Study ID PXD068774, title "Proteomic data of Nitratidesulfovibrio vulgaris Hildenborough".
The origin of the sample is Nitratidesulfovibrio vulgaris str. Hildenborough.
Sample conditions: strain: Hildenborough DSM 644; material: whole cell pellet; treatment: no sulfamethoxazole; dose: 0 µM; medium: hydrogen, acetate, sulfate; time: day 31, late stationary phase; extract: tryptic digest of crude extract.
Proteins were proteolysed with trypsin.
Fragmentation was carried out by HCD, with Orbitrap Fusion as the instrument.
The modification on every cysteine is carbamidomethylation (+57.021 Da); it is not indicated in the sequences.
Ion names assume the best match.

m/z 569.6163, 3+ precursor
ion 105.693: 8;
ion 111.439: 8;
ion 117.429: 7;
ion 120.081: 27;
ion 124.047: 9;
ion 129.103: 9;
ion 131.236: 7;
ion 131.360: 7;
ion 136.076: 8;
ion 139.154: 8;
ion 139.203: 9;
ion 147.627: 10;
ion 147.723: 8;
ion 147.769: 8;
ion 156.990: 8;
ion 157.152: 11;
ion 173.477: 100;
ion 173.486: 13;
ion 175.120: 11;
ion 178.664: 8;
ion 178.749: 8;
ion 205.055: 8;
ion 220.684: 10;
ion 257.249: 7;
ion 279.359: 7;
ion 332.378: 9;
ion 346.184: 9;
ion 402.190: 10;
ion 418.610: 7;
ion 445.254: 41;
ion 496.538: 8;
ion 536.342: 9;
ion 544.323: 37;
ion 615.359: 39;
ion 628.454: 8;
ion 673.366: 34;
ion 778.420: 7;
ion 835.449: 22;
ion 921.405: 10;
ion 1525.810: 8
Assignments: 120.081 imm. F, 175.120 y1, 346.184 y3, 445.254 y4, 544.323 y5, 673.366 y6, 921.405 b9
Ranked matches:
#1 SFDKEADGALEVVNGR | good
PTMs: none
Chemical formula: C72H115N21O27
Theoretical neutral mass: 1705.8271 Da
Matched intensity: 29%
Cleavages seen: 6 of 15
From protein: Amino acid ABC transporter, periplasmic amino acid-binding protein (DVU_0966, Q72DG3)
Residues: 176-191
Residues whose order the peaks leave open: S1-A9, N14-G15